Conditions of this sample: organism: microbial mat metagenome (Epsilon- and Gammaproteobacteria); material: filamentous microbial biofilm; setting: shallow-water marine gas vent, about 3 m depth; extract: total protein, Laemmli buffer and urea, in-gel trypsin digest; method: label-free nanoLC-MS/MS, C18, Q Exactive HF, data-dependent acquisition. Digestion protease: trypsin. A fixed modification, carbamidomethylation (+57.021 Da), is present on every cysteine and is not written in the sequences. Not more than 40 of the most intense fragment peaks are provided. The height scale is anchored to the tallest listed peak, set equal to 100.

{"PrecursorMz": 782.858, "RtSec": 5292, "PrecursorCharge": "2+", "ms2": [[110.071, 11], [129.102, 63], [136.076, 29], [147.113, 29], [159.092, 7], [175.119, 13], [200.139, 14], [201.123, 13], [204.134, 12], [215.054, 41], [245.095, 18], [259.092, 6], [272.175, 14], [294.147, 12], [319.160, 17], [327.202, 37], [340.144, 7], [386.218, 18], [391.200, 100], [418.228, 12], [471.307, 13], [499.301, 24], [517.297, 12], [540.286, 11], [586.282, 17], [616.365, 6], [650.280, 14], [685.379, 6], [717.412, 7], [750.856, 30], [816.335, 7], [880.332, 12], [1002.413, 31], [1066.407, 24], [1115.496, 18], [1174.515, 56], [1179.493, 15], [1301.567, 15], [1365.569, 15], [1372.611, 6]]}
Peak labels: 147.113 y1 +K | 294.147 y2 +M[Oxidation] | 391.200 y3 +P | 650.280 y6 +SGD | 880.332 y8 +DD | 1066.407 y9 +W | 1179.493 y10 +I | 1365.569 y11 +W | 200.139 b2 +KA | 386.218 b3 +W | 499.301 b4 +I | 685.379 b5 +W | 1174.515 b10 | 129.102 y1-H2O | 327.202 y3-CH4SO | 586.282 y6-CH4SO | 816.335 y8-CH4SO | 1002.413 y9-CH4SO | 1115.496 y10-CH4SO | 1372.611 y12-CH4SO | 471.307 a4 | 750.856 p-CH4SO^2 | 245.095 int. PM[Oxidation] | 159.092 immonium W
Proposed peptide: KAWIWDDSGDPM[Oxidation]K
Confidence in the match: high, 99%
Elemental formula: C70H101N17O22S
Intensity explained: 72%
Cleavages seen: 8 of 12
Neutral mass: 1563.701 Da